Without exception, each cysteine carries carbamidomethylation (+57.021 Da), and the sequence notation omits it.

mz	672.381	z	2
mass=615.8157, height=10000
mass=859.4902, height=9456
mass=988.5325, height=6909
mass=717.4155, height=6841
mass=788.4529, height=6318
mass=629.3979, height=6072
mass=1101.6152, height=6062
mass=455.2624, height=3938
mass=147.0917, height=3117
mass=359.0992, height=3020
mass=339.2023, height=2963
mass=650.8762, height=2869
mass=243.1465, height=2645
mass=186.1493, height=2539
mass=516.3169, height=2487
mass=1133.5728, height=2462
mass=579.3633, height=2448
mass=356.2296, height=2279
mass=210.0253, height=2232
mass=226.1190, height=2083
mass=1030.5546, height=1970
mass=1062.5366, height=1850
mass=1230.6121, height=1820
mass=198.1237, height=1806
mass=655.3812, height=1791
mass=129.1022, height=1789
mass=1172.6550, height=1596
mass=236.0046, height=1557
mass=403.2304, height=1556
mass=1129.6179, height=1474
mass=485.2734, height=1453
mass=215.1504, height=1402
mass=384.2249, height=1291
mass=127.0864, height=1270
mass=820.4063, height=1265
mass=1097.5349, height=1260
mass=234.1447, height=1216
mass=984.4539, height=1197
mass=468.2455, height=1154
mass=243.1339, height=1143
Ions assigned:
129.1022 → y1-H2O+
215.1504 → a2+
226.1190 → b2-NH3+
243.1339 → LE internal
243.1465 → b2+
339.2023 → b3-NH3+
356.2296 → b3+
468.2455 → b4-NH3+
485.2734 → b4+
717.4155 → y7+
788.4529 → y8+
859.4902 → y9+
988.5325 → y10+
1101.6152 → y11+
1172.6550 → y12+
Possible sequences:
  K[+43.0058]ALEAAGATVEIK (70%)
  [+43.0058]-KALEAAGATVEIK (15%)
Localization is not certain.
Measured neutral mass: 1342.747 Da

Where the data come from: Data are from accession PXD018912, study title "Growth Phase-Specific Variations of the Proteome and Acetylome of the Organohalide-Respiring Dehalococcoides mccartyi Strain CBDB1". Origin (species): Dehalococcoides mccartyi CBDB1. Sample conditions: strain: CBDB1; material: cells; medium: carbonate-buffered synthetic medium with acetate, hydrogen and 1,2,3-trichlorobenzene. Digestion was done with trypsin.